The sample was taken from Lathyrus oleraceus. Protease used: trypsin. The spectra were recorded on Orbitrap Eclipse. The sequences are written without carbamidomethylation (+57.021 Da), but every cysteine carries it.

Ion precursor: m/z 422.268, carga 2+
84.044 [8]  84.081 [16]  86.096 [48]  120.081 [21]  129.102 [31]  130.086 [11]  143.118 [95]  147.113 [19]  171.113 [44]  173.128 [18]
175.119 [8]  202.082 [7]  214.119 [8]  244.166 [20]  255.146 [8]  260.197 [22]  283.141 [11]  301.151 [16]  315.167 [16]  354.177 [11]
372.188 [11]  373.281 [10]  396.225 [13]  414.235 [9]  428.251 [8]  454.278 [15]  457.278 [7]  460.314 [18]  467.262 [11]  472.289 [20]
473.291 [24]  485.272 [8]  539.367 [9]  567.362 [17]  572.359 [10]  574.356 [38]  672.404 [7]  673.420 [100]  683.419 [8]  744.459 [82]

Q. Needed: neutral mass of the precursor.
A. 842.521 Da, which is the difference m/z − 1.00728 multiplied by 2.

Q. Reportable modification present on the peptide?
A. None.

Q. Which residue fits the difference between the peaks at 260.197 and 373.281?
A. The spacing of 113.084 matches leucine or isoleucine (L/I), whose residue mass is 113.084.

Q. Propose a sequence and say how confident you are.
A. VAVNSLLK (very high, 99%)

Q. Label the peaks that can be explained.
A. 84.081 = Imm-K-NH3, 86.096 = Imm-L/I, 129.102 = y1-H2O, 130.086 = y1-NH3, 143.118 = a2, 147.113 = y1, 171.113 = b2, 202.082 = internal-NS, 214.119 = internal-VN, 260.197 = y2, 283.141 = internal-VNS-H2O, 301.151 = internal-VNS, 315.167 = internal-NSL, 372.188 = internal-AVNS, 373.281 = y3, 414.235 = internal-VNSL, 428.251 = internal-NSLL, 460.314 = y4, 574.356 = y5, 673.420 = y6, 744.459 = y7